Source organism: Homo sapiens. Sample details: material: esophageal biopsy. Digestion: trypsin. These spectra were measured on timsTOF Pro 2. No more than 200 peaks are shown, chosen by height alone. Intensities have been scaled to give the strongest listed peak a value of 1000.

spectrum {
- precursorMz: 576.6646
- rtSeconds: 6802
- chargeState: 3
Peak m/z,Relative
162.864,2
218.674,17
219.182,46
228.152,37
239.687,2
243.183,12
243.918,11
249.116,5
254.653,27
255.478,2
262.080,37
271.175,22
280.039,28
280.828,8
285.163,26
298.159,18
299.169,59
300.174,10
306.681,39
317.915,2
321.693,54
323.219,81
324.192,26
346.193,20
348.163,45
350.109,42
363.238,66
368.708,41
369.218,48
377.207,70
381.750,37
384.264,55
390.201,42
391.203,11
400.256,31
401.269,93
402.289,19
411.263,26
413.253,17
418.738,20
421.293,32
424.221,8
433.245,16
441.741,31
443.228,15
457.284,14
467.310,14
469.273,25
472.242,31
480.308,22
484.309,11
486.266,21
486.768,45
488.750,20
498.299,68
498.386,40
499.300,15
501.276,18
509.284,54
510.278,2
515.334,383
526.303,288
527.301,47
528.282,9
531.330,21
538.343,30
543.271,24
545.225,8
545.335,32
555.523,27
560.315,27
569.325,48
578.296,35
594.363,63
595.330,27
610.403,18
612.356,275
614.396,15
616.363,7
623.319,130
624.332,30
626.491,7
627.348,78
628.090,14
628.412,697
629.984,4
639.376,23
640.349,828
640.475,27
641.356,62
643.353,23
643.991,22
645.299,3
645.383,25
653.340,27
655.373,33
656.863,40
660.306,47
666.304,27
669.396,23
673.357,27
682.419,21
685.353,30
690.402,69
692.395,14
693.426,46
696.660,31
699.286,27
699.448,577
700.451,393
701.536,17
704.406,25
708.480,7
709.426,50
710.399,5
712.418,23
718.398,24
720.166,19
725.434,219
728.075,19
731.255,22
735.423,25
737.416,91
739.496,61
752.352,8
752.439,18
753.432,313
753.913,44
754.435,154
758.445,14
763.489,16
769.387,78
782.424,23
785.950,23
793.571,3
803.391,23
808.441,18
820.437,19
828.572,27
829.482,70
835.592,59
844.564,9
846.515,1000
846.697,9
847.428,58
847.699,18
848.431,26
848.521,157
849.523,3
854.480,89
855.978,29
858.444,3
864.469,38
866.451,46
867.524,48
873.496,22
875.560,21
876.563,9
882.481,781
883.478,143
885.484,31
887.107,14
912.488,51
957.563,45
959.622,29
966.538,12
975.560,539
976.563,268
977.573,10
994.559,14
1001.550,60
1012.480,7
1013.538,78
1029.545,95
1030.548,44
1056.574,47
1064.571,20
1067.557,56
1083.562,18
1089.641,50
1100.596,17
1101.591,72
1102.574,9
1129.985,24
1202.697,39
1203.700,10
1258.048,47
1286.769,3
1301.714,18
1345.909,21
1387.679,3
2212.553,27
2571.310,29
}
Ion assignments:
* 254.653 = b4-H2O++
* 271.175 = y2-NH3
* 285.163 = b2
* 299.169 = internal ALN
* 300.174 = internal ALN 13C
* 368.708 = b6-NH3++
* 384.264 = y3-NH3
* 390.201 = internal LEF
* 391.203 = internal LEF 13C
* 441.741 = b7++
* 469.273 = internal LQNL
* 498.299 = y4-NH3
* 499.300 = y4-NH3 13C
* 509.284 = b4-NH3
* 515.334 = y4
* 526.303 = b4
* 612.356 = a5
* 623.319 = b5-NH3
* 628.412 = y5
* 640.349 = b5
* 641.356 = b5 13C
* 656.863 = y11-H2O++
* 682.419 = y6-NH3
* 699.448 = y6
* 700.451 = y6 13C
* 725.434 = a6
* 735.423 = b6-H2O
* 753.432 = b6
* 754.435 = b6 13C
* 829.482 = y7-NH3
* 846.515 = y7
* 854.480 = a7
* 864.469 = b7-H2O
* 882.481 = b7
* 883.478 = b7 13C
* 975.560 = y8
* 976.563 = y8 13C
* 977.573 = y8 13C2
* 1001.550 = a8
* 1029.545 = b8
* 1030.548 = b8 13C
* 1083.562 = b9-NH3
* 1202.697 = y10
* 1203.700 = y10 13C
Top hit: QRLQNLEFALNLLR
Conf.: 99%
Alternatives: none in contention
Theoretical neutral mass: 1726.9842 Da
Bond coverage: 8 of 13
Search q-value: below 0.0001
Protein: Periplakin (PPL, O60437)
Location: 855-868